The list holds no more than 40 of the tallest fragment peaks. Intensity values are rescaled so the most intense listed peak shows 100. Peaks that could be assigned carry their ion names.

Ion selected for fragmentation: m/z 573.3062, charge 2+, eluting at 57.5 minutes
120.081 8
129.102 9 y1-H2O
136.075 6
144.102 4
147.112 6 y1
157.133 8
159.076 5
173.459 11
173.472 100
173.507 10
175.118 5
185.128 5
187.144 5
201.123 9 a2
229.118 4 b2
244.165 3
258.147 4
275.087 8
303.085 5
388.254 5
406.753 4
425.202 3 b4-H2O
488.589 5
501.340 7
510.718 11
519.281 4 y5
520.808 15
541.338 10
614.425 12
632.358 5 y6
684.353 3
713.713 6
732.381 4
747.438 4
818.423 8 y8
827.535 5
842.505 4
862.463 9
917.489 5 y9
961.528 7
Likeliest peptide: EVVDAIIDSGK
Probability: 0.90
Alternative assignments: nothing close
Modified residues: none; Chemical formula: C49H84N12O19; Mass error: +0.2 ppm; Matched intensity: 15%; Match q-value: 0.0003; Observed mass: 1144.598 Da

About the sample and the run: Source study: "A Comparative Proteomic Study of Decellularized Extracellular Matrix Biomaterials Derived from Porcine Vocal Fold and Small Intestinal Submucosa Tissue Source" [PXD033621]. Organism: Sus scrofa. Sample conditions: material: vocal fold; treatment: native (not decellularized). Enzymatic digestion was performed using trypsin. Analysis was carried out on Orbitrap Fusion.